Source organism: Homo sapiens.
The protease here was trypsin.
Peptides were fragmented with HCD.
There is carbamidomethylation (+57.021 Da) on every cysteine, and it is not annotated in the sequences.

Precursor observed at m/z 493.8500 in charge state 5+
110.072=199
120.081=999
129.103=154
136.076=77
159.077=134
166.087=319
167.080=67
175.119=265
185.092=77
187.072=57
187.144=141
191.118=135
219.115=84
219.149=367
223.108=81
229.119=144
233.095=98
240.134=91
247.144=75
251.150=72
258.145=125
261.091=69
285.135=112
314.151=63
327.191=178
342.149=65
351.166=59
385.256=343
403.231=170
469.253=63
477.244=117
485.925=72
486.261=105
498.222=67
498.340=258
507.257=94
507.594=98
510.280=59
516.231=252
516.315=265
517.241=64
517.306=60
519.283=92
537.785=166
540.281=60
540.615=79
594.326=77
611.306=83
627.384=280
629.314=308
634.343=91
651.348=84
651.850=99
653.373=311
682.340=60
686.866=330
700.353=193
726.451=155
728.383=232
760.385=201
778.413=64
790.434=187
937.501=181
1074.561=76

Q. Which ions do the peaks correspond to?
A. 110.07: immonium H, 120.08: immonium F, 175.12: y1, 185.09: b3-H2O(2+), 191.12: internal AF-CO, 219.12: internal AF, 219.15: internal FV-CO, 229.12: internal VE, 240.13: b2-H2O, 247.14: internal FV, 251.15: internal LH, 258.15: b2, 285.14: internal HF, 327.19: y5(2+), 403.23: y3, 469.25: y7(2+), 498.22: b4-H2O, 507.26: y12(3+), 507.59: y12(3+) iso1, 516.23: b4, 516.32: y4, 537.79: y8(2+), 540.28: y13(3+), 540.62: y13(3+) iso1, 594.33: y9(2+), 611.31: b5-H2O, 629.31: b5, 651.35: y10(2+), 651.85: y10(2+) iso1, 653.37: y5, 682.34: b6-H2O, 686.87: y11(2+), 700.35: b6, 728.38: y12-CH4SO(2+), 760.39: y12(2+), 790.43: y6, 937.50: y7, 1074.56: y8

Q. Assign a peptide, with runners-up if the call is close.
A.
1. KEEELAFVM(ox)ANLHFHHLVER (probable, 90%)

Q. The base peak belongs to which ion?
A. m/z 120.081 corresponds to immonium F, i.e. the immonium ion of phenylalanine.

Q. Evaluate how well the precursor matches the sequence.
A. Referenced to the computed m/z of 493.8537, the error is -7.5 ppm.